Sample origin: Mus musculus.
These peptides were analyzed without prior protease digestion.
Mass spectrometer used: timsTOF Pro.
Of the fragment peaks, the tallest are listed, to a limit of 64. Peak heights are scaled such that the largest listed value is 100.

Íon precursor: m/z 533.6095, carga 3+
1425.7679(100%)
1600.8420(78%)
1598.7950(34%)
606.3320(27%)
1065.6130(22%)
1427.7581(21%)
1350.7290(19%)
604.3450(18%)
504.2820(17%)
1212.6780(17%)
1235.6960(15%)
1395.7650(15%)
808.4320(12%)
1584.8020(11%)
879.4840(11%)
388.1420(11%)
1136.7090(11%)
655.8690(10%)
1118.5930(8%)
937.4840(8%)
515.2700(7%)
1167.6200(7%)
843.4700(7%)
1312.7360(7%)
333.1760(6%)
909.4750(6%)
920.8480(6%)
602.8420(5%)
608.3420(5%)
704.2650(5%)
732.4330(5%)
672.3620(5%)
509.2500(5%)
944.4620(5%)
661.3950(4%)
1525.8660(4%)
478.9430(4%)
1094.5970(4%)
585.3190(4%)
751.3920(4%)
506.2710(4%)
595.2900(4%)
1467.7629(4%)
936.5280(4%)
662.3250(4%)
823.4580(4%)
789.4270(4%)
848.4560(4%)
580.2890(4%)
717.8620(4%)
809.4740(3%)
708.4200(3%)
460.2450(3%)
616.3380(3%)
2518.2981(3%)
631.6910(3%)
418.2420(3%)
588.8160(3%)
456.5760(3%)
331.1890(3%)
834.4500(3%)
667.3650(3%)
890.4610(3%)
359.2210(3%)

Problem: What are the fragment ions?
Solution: 333.1760 = y3 +KEG, 751.3920 = y7, 808.4320 = y8 +G, 936.5280 = y9 +K, 606.3320 = y11(2+) +FK, 655.8690 = y12(2+) +V, 1425.7679 = y13 +D, 460.2450 = y9-17(2+)

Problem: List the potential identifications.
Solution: [Acetyl]-MDVFKKGFSIAKEG
Confidence: 0.99

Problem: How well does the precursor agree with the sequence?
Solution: m/z (calc) = 533.6131; error = -6.7 ppm.

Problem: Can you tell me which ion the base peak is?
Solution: m/z: 1425.7679 | Ion: y13 | Description: the last 13 residues (DVFKKGFSIAKEG), charge 1+

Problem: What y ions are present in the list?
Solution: y3, y7, y8, y9, y11, y12 and y13.

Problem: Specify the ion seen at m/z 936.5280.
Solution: You are looking at y9 at m/z 936.5280, which corresponds to the last 9 residues (KGFSIAKEG), charge 1+.